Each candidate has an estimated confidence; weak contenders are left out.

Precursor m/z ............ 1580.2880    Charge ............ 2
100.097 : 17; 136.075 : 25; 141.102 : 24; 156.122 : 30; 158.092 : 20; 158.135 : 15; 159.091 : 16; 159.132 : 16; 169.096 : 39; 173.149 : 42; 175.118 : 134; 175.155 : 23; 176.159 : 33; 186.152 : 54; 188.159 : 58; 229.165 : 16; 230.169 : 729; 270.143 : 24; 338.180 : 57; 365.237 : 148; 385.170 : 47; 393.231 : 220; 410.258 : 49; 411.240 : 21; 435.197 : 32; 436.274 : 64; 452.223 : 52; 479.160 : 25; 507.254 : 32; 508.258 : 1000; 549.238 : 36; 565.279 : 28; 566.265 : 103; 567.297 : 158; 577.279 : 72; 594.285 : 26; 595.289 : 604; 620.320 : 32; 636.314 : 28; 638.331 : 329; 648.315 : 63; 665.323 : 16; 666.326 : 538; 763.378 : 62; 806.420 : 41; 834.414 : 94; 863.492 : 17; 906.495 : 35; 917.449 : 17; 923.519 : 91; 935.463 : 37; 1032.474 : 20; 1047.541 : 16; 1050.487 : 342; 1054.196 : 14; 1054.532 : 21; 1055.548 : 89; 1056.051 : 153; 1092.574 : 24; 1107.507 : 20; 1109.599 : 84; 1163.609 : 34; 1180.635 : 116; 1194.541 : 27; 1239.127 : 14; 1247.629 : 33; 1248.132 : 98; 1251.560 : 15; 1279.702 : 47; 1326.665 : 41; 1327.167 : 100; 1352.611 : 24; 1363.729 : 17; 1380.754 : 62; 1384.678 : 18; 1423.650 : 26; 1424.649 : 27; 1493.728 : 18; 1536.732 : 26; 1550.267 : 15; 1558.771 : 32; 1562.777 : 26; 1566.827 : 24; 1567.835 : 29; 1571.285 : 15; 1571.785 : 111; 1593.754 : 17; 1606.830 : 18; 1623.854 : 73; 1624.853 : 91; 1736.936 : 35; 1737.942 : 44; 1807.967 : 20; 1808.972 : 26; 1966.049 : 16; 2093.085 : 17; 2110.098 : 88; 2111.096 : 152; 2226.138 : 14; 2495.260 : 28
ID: [TMT6plex]-YDSAPATDGSGTALGWTVAWK[TMT6plex]NNYR
Confidence: secure, 99%
Alternatives: none in contention
Modifications: a TMT 6/10/11-plex tag on the N-terminus and a TMT 6/10/11-plex tag on K21 | Chemical formula: C136[13C]8H213N35[15N]2O43 | Theoretical neutral mass: 3158.5827 Da | Mass error: -6.7 ppm | Intensity explained: 87% | Cleavages seen: 24 of 24 | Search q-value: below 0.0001 | Organism: Streptomyces avidinii | Precursor neutral mass: 3158.561 Da
Annotation:
y1 175.12
y2 338.18
y3 452.22
y4 566.27
y5 923.52
y6 1109.60
y7 1180.64
y8 1279.70
y9 1380.75
y10 1566.83
y11 1623.85
y12 1736.94
y13 1807.97
y15 1966.05
y17 2110.10
y17^2+ 1055.55
y21^2+ 1247.63
y23^2+ 1326.67
b1 393.23
b2 508.26
b3 595.29
b4 666.33
b5 763.38
b6 834.41
b7 935.46
b8 1050.49
b9 1107.51
b10 1194.54
b11 1251.56
b12 1352.61
b13 1423.65
b14 1536.73
b15 1593.75
y1-NH3 158.09
y3-NH3 435.20
y4-NH3 549.24
y5-NH3 906.50
y6-NH3 1092.57
y9-NH3 1363.73
y11-NH3 1606.83
y21-NH3^2+ 1239.13
b3-H2O 577.28
b4-H2O 648.32
b7-H2O 917.45
b8-H2O 1032.47
a1 365.24
a3 567.30
a4 638.33
a6 806.42
precursor-H2O^2+ 1571.29
precursor-NH3^2+ 1571.79
internal-AP-CO 141.10
internal-AP 169.10
internal-PAT 270.14
internal-PATD 385.17
imm. Y 136.08
imm. W 159.09
tag ion 230.17
y17^2+ isotope 1056.05
y23^2+ isotope 1327.17
b13 isotope 1424.65
y10 isotope 1567.84
y11 isotope 1624.85
y12 isotope 1737.94
y13 isotope 1808.97
y17 isotope 2111.10

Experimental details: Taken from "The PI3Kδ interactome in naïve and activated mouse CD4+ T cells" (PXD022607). The biological source of the sample is Mus musculus. For digestion, trypsin was used. The measurements used Q Exactive Plus as the mass spectrometer and HCD for fragmentation.